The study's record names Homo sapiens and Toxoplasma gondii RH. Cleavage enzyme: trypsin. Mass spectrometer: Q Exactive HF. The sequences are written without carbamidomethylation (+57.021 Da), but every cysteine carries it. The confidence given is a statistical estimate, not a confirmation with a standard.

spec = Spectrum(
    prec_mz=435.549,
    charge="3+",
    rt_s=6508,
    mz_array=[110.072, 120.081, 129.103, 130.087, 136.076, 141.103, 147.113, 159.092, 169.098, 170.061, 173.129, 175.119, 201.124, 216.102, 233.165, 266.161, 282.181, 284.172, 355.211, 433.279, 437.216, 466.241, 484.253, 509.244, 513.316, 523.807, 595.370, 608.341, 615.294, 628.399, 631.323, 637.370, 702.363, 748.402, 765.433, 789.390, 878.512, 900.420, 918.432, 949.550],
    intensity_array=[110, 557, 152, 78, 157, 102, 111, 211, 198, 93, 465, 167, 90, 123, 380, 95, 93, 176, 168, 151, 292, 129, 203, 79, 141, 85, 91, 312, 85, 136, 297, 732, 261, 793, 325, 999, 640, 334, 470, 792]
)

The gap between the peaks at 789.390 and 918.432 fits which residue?
The gap comes to 129.042. The residue that fits is glutamate (E), residue mass 129.043.

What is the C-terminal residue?
Lysine (K).

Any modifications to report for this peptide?
No modification to report.

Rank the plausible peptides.
SLWESAFEAHK (high)

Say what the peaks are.
* 110.072 = immonium H
* 120.081 = immonium F
* 129.103 = y1-H2O
* 130.087 = y1-NH3
* 147.113 = y1
* 159.092 = immonium W
* 173.129 = a2
* 201.124 = b2
* 266.161 = y2-H2O
* 284.172 = y2
* 355.211 = y3
* 466.241 = y4-H2O
* 484.253 = y4
* 631.323 = y5
* 702.363 = y6
* 789.390 = y7
* 900.420 = y8-H2O
* 918.432 = y8

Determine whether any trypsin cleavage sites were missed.
Missed sites: 0.

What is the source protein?
Uncharacterized protein (TGVEG_325100, V4YK78, Toxoplasma gondii), residues 933 to 943; the same sequence is also encoded elsewhere (other genes: 1).

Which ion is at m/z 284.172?
The ion at m/z 284.172 is y2, corresponding to the last 2 residues (HK), charge 1+.

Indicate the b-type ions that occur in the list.
b2.